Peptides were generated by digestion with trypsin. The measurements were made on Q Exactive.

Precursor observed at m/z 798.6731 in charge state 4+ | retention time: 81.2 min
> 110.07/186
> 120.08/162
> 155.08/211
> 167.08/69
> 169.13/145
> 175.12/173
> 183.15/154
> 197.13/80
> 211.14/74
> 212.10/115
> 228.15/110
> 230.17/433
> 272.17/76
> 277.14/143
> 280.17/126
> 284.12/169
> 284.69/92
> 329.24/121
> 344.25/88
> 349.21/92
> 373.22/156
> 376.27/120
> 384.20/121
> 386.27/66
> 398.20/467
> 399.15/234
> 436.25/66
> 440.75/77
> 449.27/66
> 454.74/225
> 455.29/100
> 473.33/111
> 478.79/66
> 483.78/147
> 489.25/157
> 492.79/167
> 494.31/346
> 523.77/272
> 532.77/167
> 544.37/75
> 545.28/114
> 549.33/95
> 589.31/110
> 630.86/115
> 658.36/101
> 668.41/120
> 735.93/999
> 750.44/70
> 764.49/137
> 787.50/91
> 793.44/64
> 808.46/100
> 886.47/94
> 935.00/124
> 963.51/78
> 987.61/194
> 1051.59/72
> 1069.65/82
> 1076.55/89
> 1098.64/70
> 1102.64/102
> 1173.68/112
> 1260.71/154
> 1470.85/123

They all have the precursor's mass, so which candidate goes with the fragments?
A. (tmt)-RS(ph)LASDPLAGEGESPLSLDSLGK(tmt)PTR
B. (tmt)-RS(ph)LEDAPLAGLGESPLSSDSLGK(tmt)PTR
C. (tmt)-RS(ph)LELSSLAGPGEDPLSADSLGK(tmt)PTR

Select C ((tmt)-RS(ph)LELSSLAGPGEDPLSADSLGK(tmt)PTR).

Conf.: 99%
Annotation:
| m/z | ion |
|---|---|
| 735.93 | y12++ |
| 398.20 | b4++ |
| 230.17 | cleaved tag |
| 494.31 | y7++ |
| 399.15 | int. PGED |
| 454.74 | b5++ |
| 155.08 | int. GP |
| 987.61 | y7 |
| 175.12 | y1 |
| 284.12 | int. PGE |
| 532.77 | b7-H2O++ |
| 492.79 | b7-H3PO4++ |
| 489.25 | b6-H2O++ |
| 373.22 | y3 |
| 183.15 | int. PL-CO |
| 1260.71 | y10 |
| 277.14 | b2++ |
| 935.00 | y16++ |
| 1470.85 | y12 |
| 212.10 | int. GPG |
| 630.86 | y10++ |
| 1173.68 | y9 |
| 589.31 | b8-H2O++ |
| 228.15 | b2-H3PO4++ |
| 1102.64 | y8 |
| 455.29 | b2-H3PO4 |
| 549.33 | b8-H3PO4++ |
| 886.47 | y15++ |
| 284.69 | b3-H3PO4++ |
| 349.21 | b4-H3PO4++ |
| 787.50 | y5 |
| 963.51 | y17++ |
| 211.14 | int. PL |
| 449.27 | b6-H3PO4++ |
| 386.27 | b1 |
| 793.44 | y13++ |